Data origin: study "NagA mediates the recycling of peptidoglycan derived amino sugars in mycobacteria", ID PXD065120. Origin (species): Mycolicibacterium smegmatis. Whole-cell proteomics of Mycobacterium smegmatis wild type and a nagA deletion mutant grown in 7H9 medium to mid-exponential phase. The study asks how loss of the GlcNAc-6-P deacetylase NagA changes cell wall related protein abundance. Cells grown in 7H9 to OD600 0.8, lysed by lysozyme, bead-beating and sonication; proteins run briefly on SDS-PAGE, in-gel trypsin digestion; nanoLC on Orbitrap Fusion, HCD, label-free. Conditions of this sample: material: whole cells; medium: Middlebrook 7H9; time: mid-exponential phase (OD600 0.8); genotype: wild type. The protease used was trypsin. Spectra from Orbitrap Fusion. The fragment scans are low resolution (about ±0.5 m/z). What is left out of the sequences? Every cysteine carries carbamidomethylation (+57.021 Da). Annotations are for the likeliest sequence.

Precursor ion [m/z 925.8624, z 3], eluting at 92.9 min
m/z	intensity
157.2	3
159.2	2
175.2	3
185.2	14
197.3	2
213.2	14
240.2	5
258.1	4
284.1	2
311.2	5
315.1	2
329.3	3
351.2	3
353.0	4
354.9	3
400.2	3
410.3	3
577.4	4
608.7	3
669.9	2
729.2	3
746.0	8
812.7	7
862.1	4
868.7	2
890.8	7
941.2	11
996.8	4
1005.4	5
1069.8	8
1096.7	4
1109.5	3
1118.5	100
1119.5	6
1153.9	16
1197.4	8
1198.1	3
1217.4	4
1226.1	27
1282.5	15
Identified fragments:
m/z 175.2: y1 +R
m/z 812.7: y15²⁺
m/z 862.1: y16²⁺ +V
m/z 890.8: y17²⁺ +G
m/z 941.2: y18²⁺ +T
m/z 1005.4: y19²⁺ +Q
m/z 1069.8: y20²⁺ +E
m/z 1118.5: y21²⁺ +P
m/z 746.0: y21³⁺
m/z 1153.9: y22²⁺ +A
m/z 1197.4: y23²⁺ +S
m/z 1226.1: y24²⁺ +G
m/z 1282.5: y25²⁺ +L
m/z 213.2: b2 +IV
m/z 157.2: y1-H2O
m/z 185.2: a2
Suggested sequence: IVLGSAPEQTGVATLLLSRPPTNALTR
Confidence: 99%
PTMs: none; Calculated mass: 2774.5654 Da; Share of listed intensity explained: 76%; Bonds covered: 12 of 26; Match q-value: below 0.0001; Observed mass: 2774.565 Da